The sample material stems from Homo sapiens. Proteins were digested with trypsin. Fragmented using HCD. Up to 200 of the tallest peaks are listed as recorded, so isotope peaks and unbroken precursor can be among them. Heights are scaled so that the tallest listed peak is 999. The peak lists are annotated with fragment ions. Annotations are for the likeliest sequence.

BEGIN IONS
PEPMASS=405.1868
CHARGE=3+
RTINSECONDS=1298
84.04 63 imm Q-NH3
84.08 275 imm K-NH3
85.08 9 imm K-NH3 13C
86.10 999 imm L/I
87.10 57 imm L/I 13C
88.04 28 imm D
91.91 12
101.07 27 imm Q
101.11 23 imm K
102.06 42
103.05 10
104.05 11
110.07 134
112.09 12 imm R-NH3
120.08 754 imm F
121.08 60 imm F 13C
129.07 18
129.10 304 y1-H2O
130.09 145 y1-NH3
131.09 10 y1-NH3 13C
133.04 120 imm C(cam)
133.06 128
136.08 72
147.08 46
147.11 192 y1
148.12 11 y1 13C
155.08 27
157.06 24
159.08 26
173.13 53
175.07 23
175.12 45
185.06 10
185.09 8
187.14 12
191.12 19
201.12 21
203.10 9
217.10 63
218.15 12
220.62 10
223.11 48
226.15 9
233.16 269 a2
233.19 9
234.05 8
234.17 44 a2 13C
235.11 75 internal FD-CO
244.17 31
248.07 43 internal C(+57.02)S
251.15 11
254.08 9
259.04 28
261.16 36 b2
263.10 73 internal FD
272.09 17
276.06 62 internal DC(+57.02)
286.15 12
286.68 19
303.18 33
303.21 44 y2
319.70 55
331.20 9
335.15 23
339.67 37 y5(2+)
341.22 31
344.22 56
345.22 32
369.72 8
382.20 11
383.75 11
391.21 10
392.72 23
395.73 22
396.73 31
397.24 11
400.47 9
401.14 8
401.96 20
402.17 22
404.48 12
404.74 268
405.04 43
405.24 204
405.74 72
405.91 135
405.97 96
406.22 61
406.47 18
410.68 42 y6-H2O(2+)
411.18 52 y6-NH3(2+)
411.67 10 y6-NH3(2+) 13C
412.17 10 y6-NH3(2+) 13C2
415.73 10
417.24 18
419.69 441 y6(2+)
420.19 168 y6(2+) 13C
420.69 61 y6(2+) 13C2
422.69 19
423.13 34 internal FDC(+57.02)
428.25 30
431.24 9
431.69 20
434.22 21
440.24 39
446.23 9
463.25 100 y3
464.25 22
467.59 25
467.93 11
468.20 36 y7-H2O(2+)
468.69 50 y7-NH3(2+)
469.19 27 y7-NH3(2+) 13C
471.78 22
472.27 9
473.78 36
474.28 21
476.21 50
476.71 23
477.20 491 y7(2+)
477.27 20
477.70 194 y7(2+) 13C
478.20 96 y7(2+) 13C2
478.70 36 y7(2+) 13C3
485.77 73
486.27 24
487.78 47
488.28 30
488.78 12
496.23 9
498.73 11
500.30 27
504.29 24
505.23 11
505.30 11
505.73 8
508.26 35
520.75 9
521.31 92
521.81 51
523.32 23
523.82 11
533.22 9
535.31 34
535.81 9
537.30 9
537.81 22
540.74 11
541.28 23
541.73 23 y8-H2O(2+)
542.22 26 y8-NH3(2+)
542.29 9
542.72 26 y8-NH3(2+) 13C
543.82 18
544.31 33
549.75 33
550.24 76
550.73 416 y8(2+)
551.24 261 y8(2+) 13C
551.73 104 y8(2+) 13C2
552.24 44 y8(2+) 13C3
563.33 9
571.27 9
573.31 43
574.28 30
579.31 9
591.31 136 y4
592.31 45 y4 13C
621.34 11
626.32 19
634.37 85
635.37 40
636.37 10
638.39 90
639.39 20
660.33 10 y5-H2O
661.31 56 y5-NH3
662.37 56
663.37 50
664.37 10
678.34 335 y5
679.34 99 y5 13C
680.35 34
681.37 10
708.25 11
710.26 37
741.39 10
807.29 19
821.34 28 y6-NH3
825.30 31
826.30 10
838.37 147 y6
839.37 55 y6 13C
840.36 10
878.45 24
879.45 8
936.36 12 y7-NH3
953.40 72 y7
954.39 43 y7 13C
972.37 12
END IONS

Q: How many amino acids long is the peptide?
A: It has 9 residues.

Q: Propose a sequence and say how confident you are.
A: LFDC(+57.02)SQC(+57.02)RK (prob. 99%)

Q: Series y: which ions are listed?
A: y1, y2, y3, y4, y5, y6, y7 and y8.

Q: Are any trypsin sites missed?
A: missed=1; after R8.

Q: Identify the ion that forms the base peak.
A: The ion observed at m/z 86.10 is imm L/I. It represents the immonium ion of leucine or isoleucine.